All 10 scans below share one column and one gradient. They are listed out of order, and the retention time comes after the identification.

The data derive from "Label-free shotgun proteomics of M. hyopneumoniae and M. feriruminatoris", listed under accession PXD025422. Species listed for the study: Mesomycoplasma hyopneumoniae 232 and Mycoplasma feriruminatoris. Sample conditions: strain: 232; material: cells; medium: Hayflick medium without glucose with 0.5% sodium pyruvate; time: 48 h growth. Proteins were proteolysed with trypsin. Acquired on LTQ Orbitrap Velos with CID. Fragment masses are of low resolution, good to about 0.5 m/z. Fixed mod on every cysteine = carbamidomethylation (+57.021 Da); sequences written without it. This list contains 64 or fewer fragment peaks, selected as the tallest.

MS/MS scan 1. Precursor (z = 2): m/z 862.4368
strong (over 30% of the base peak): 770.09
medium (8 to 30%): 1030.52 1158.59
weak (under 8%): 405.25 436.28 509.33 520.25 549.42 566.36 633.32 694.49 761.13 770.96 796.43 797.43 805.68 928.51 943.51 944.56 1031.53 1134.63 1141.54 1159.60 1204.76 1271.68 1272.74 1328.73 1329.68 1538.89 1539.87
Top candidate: NAPLGLQSFYLDTER [0.99]
Fragment matches: 405.25 -> y3, 520.25 -> y4, 633.32 -> y5, 796.43 -> y6, 943.51 -> y7, 1030.52 -> y8, 1158.59 -> y9, 1271.68 -> y10, 1328.73 -> y11, 1538.89 -> y13, 770.09 -> y13++, 805.68 -> y14++, 566.36 -> b6, 694.49 -> b7, 928.51 -> b9, 1204.76 -> b11, 1141.54 -> y9-NH3, 761.13 -> y13-H2O++, 436.28 -> b5-NH3, 549.42 -> b6-NH3, 797.43 -> y6 13C, 944.56 -> y7 13C, 1031.53 -> y8 13C, 1159.60 -> y9 13C, 1272.74 -> y10 13C, 1329.68 -> y11 13C, 1539.87 -> y13 13C
Elution time: 87.7 minutes

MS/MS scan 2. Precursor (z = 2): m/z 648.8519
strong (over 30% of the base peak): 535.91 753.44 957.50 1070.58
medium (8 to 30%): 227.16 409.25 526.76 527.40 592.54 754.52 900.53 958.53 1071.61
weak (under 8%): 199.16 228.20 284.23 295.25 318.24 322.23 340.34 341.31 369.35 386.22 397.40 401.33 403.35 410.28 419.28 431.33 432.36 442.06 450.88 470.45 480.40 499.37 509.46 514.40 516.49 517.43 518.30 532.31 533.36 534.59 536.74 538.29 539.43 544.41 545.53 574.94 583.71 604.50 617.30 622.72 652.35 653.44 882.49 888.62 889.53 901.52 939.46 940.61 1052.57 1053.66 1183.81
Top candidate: ILIGFTNESFR [0.99]
Fragment matches: 409.25 -> y3, 538.29 -> y4, 652.35 -> y5, 753.44 -> y6, 900.53 -> y7, 450.88 -> y7++, 957.50 -> y8, 1070.58 -> y9, 535.91 -> y9++, 592.54 -> y10++, 227.16 -> b2, 340.34 -> b3, 397.40 -> b4, 544.41 -> b5, 888.62 -> b8, 939.46 -> y8-H2O, 1053.66 -> y9-NH3, 526.76 -> y9-H2O++, 199.16 -> a2, 516.49 -> a5, 410.28 -> y3 13C, 539.43 -> y4 13C, 545.53 -> b5 13C, 653.44 -> y5 13C, 754.52 -> y6 13C, 889.53 -> b8 13C, 901.52 -> y7 13C, 1071.61 -> y9 13C
Elution time: 81.8 minutes

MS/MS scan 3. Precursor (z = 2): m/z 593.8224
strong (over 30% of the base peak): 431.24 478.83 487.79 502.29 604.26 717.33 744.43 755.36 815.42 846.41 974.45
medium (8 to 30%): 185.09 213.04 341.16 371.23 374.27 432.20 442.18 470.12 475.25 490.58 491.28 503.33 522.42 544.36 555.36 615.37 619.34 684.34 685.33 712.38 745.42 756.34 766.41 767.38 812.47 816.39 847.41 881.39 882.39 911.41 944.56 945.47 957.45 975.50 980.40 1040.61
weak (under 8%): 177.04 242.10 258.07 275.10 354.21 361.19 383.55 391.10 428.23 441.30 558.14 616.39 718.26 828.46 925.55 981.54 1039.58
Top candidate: VLQEIENVDK [0.99]
Fragment matches: 361.19 -> y3, 475.25 -> y4, 604.26 -> y5, 717.33 -> y6, 846.41 -> y7, 974.45 -> y8, 487.79 -> y8++, 544.36 -> y9++, 213.04 -> b2, 341.16 -> b3, 470.12 -> b4, 712.38 -> b6, 925.55 -> b8, 1040.61 -> b9, 828.46 -> y7-H2O, 957.45 -> y8-NH3, 478.83 -> y8-H2O++, 185.09 -> a2, 442.18 -> a4, 555.36 -> a5, 684.34 -> a6, 718.26 -> y6 13C, 847.41 -> y7 13C, 975.50 -> y8 13C
Elution time: 50.4 minutes

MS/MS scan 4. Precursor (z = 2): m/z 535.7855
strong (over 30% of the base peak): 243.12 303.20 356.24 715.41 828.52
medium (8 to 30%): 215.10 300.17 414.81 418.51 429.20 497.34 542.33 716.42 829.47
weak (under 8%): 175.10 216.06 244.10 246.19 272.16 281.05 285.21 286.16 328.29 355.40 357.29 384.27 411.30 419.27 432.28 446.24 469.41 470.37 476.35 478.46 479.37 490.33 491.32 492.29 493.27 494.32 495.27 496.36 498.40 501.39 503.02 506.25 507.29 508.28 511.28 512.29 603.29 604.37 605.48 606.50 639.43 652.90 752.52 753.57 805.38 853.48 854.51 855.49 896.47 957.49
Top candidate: IEIWPEQR [0.99]
Fragment matches: 175.10 -> y1, 303.20 -> y2, 432.28 -> y3, 715.41 -> y5, 828.52 -> y6, 414.81 -> y6++, 957.49 -> y7, 243.12 -> b2, 356.24 -> b3, 542.33 -> b4, 639.43 -> b5, 896.47 -> b7, 285.21 -> y2-H2O, 286.16 -> y2-NH3, 511.28 -> y4-H2O, 512.29 -> y4-NH3, 215.10 -> a2, 328.29 -> a3, 357.29 -> b3 13C, 716.42 -> y5 13C, 829.47 -> y6 13C
Elution time: 66.9 minutes

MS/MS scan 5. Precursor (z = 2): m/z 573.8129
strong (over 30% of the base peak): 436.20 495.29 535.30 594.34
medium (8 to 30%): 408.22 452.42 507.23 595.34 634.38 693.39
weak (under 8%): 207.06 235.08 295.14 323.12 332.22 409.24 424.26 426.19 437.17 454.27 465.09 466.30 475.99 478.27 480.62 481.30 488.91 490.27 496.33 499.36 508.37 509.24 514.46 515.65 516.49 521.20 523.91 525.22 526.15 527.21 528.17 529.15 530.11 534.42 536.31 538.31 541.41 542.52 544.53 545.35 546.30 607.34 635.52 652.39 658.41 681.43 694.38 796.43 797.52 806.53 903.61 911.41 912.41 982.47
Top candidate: EGGPLVVYNAK [0.99]
Fragment matches: 332.22 -> y3, 495.29 -> y4, 594.34 -> y5, 693.39 -> y6, 903.61 -> y8, 452.42 -> y8++, 454.27 -> b5, 652.39 -> b7, 478.27 -> y4-NH3, 323.12 -> b4-H2O, 436.20 -> b5-H2O, 535.30 -> b6-H2O, 634.38 -> b7-H2O, 911.41 -> b9-H2O, 437.17 -> b5-H2O 13C, 496.33 -> y4 13C, 595.34 -> y5 13C, 635.52 -> b7-H2O 13C, 694.38 -> y6 13C
Elution time: 51.6 minutes

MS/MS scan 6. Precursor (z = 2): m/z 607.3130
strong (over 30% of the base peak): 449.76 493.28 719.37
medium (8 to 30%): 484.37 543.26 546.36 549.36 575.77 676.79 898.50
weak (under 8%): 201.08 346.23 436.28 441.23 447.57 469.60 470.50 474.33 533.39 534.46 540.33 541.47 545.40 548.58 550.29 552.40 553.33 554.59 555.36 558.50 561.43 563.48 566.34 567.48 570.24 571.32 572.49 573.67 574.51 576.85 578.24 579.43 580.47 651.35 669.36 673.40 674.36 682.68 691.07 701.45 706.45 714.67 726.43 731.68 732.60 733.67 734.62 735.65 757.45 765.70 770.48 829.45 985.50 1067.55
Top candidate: DLSPQQAQAQK [0.99]
Fragment matches: 346.23 -> y3, 474.33 -> y4, 545.40 -> y5, 673.40 -> y6, 898.50 -> y8, 449.76 -> y8++, 985.50 -> y9, 493.28 -> y9++, 669.36 -> b6, 1067.55 -> b10, 484.37 -> y9-H2O++, 651.35 -> b6-H2O, 201.08 -> a2
Elution time: 25.9 minutes

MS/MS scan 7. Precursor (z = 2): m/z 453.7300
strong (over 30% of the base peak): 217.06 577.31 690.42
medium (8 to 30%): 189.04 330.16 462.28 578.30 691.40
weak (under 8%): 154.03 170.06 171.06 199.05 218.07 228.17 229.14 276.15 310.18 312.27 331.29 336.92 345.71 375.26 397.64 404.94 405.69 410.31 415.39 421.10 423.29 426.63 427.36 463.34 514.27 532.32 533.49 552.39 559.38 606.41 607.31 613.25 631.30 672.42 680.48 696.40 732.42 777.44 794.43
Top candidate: SELDSVTR [0.99]
Fragment matches: 276.15 -> y2, 375.26 -> y3, 462.28 -> y4, 577.31 -> y5, 690.42 -> y6, 345.71 -> y6++, 217.06 -> b2, 330.16 -> b3, 532.32 -> b5, 559.38 -> y5-H2O, 672.42 -> y6-H2O, 189.04 -> a2, 463.34 -> y4 13C, 533.49 -> b5 13C, 578.30 -> y5 13C, 691.40 -> y6 13C
Elution time: 34.3 minutes

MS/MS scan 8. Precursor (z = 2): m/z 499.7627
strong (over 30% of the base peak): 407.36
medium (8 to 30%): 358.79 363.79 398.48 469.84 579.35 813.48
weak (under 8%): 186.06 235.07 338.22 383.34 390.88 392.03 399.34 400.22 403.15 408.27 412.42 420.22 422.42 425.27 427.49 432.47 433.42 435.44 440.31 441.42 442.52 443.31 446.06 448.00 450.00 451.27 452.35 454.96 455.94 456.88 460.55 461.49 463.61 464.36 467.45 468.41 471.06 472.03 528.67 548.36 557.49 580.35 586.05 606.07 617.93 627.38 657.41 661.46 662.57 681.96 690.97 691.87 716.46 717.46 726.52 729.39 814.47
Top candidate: ANPHQIYR [0.99]
Fragment matches: 338.22 -> y2, 451.27 -> y3, 579.35 -> y4, 716.46 -> y5, 358.79 -> y5++, 813.48 -> y6, 407.36 -> y6++, 464.36 -> y7++, 186.06 -> b2, 452.35 -> y3 13C, 580.35 -> y4 13C, 717.46 -> y5 13C, 814.47 -> y6 13C
Elution time: 21.4 minutes

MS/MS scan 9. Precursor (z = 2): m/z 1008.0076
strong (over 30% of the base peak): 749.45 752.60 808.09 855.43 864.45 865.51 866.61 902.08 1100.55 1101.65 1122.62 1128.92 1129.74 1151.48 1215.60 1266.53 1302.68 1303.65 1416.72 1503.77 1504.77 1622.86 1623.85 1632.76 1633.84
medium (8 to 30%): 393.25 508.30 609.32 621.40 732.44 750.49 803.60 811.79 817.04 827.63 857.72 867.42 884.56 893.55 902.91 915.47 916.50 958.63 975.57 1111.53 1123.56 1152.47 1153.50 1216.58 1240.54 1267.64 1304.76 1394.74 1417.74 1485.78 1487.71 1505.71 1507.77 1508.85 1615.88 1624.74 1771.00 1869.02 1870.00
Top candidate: VLAVESNSDVHDQIDFVK [0.99]
Fragment matches: 393.25 -> y3, 508.30 -> y4, 621.40 -> y5, 749.45 -> y6, 864.45 -> y7, 1100.55 -> y9, 1215.60 -> y10, 1302.68 -> y11, 1416.72 -> y12, 1503.77 -> y13, 752.60 -> y13++, 1632.76 -> y14, 817.04 -> y14++, 866.61 -> y15++, 902.08 -> y16++, 958.63 -> y17++, 915.47 -> b9, 1151.48 -> b11, 1266.53 -> b12, 1394.74 -> b13, 1507.77 -> b14, 1622.86 -> b15, 1869.02 -> b17, 732.44 -> y6-NH3, 1485.78 -> y13-H2O, 750.49 -> y6 13C, 865.51 -> y7 13C, 916.50 -> b9 13C, 1101.65 -> y9 13C, 1152.47 -> b11 13C, 1216.58 -> y10 13C, 1267.64 -> b12 13C, 1303.65 -> y11 13C, 1417.74 -> y12 13C, 1504.77 -> y13 13C, 1508.85 -> b14 13C, 1623.85 -> b15 13C, 1633.84 -> y14 13C, 1870.00 -> b17 13C
Elution time: 66.5 minutes

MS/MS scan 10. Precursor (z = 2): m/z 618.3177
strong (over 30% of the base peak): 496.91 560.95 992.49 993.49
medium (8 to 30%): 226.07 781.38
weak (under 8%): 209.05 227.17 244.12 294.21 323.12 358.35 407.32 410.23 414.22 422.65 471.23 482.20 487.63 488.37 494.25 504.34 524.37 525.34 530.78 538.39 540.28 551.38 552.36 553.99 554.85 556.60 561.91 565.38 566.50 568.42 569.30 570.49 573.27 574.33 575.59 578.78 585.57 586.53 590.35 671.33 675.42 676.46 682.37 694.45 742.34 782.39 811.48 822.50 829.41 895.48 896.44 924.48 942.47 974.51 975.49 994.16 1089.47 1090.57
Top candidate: DKPNSEASLFK [0.99]
Fragment matches: 294.21 -> y2, 494.25 -> y4, 565.38 -> y5, 694.45 -> y6, 781.38 -> y7, 895.48 -> y8, 992.49 -> y9, 496.91 -> y9++, 560.95 -> y10++, 244.12 -> b2, 942.47 -> b9, 1089.47 -> b10, 974.51 -> y9-H2O, 975.49 -> y9-NH3, 226.07 -> b2-H2O, 782.39 -> y7 13C, 896.44 -> y8 13C, 993.49 -> y9 13C, 1090.57 -> b10 13C
Elution time: 43.4 minutes